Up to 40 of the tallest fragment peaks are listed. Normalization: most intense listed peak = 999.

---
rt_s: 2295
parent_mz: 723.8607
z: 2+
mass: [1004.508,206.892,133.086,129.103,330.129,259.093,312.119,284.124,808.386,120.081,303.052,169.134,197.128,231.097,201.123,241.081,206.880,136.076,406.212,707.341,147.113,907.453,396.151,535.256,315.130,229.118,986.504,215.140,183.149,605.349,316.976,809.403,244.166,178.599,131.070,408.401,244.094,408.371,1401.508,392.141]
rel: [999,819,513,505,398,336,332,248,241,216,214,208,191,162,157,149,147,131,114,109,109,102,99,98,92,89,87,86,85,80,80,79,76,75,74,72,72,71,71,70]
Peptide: EEALPVTTAEGMAK
Reliability: 99%
Mods: none
Elemental formula: C61H103N15O23S
Error: -0.2 ppm
Share of listed intensity explained: 55%
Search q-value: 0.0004
Cleavage: one end was not made by the enzyme
Residues whose order the peaks leave open: T8-A9, G11-A13
Peaks accounted for:
y10 1004.508
y1-H2O 129.103
b3 330.129
b2 259.093
b3-H2O 312.119
y8 808.386
int. PV-CO 169.134
int. PV 197.128
a2 231.097
y2-NH3 201.123
b2-H2O 241.081
y4 406.212
y7 707.341
y1 147.113
y9 907.453
y5 535.256
y10-H2O 986.504

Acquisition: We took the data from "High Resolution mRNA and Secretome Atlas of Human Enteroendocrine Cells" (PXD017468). Source species: Homo sapiens. Experimental condition: material: organoid conditioned medium; treatment: forskolin; dose: 10 µM; time: 24 h secretion after 5 days differentiation; extract: 10 kDa filtrate, endogenous peptides. Protease for the digest: trypsin. Mass spectrometer Q Exactive HF, fragmentation HCD.